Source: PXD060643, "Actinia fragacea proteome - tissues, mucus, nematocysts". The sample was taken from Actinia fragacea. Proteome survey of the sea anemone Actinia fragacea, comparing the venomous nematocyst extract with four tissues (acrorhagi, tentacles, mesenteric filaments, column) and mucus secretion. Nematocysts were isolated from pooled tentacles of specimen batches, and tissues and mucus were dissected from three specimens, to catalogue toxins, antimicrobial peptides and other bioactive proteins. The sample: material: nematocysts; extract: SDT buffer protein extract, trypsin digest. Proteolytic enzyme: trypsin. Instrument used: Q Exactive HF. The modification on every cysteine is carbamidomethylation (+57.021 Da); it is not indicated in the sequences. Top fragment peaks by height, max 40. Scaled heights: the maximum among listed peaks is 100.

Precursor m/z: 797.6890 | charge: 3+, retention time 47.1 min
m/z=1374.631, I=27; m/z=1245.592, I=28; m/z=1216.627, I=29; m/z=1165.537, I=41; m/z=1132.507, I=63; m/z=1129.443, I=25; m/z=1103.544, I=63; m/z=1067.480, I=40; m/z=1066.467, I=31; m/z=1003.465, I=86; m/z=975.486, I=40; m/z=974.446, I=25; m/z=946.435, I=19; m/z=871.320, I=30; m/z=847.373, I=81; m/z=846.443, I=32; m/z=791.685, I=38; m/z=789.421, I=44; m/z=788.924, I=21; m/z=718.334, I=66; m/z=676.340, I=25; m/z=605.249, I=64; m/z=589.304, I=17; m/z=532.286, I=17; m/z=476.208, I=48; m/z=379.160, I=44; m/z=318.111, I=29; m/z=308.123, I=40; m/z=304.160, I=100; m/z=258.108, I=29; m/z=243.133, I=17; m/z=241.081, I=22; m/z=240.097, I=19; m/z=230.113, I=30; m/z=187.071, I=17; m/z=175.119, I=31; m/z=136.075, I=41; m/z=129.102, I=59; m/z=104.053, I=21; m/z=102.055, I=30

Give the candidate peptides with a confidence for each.
QEADGECVKELEGVELEGDER
Confidence: 0.99
Other candidates: none found

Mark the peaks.
immonium E at 102.06; y1 at 175.12; internal AD at 187.07; a2 at 230.11; b2-H2O at 240.10; b2-NH3 at 241.08; internal EL at 243.13; b2 at 258.11; y2 at 304.16; y4 at 476.21; y5 at 605.25; y6 at 718.33; prec-H2O 3+ at 791.69; y7 at 847.37; b8-H2O at 871.32; y8 at 946.44; y17 2+ at 974.45; y9 at 1003.47; y19 2+ at 1067.48; b10-NH3 at 1129.44; y10 at 1132.51; y11 at 1245.59; y12 at 1374.63

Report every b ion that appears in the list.
b2.

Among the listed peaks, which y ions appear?
y1, y2, y4, y5, y6, y7, y8, y9, y10, y11, y12, y17 and y19.

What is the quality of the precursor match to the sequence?
The deviation from the calculated m/z of 797.6921 is -3.8 ppm.